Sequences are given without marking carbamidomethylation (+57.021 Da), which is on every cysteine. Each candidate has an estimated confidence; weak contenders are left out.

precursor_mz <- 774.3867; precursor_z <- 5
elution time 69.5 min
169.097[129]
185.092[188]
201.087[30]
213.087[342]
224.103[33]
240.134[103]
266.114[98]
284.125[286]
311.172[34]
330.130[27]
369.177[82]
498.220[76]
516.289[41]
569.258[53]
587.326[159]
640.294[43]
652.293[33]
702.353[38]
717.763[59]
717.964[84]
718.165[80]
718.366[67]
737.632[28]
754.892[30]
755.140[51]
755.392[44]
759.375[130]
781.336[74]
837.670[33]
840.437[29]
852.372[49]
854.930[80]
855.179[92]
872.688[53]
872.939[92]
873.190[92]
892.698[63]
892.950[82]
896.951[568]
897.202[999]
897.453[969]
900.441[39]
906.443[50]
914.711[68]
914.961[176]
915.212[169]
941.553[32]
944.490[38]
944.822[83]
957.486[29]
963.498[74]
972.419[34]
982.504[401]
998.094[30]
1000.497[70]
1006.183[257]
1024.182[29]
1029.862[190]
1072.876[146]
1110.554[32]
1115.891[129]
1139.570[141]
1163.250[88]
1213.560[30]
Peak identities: 516.289 = y4, 587.326 = y5 +A, 702.353 = y6 +D, 759.375 = y7 +G, 906.443 = y8 +F, 944.490 = y23^3+, 963.498 = y24^3+ +G, 982.504 = y25^3+ +G, 1006.183 = y26^3+ +A, 1029.862 = y27^3+ +A, 1072.876 = y28^3+ +E, 1115.891 = y29^3+ +E, 1139.570 = y30^3+ +A, 1163.250 = y31^3+ +A, 717.763 = y32^5+ +P, 213.087 = b2 +DP, 284.125 = b3 +A, 652.293 = b7, 781.336 = b8 +E, 852.372 = b9 +A, 266.114 = b3-18, 185.092 = a2, 240.134 = int(APA), 311.172 = int(APAA), 330.130 = int(AEE), 369.177 = int(PAAE), 498.220 = int(PAAEE), 569.258 = int(PAAEEA), 717.964 = y32^5+ iso1, 718.165 = y32^5+ iso2, 718.366 = y32^5+ iso3, 944.822 = y23^3+ iso1
Interpretation: DPAPAAEEAAGGFTKQERAIIRQVEYYFGDANLNR, probability 99%
Modified residues: none | Formula: C170H259N49O55 | Calculated mass: 3866.8976 Da | Error: -0.1 ppm | Explained intensity: 46% | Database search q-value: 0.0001 | From protein: La protein homolog (La, P40796) | Location: 35-69 | Taxon: Drosophila melanogaster | Precursor neutral mass: 3866.897 Da | Residues whose order the peaks leave open: D1-P2, F13-Y27, N32-R35

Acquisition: Species sampled: Drosophila melanogaster. Sample conditions: material: ovary; genotype: transgenic Zucchini-TurboID; treatment: bait: Zucchini-TurboID; extract: streptavidin-enriched biotinylated peptides. Enzyme: trypsin. Instrument: Orbitrap Eclipse, HCD.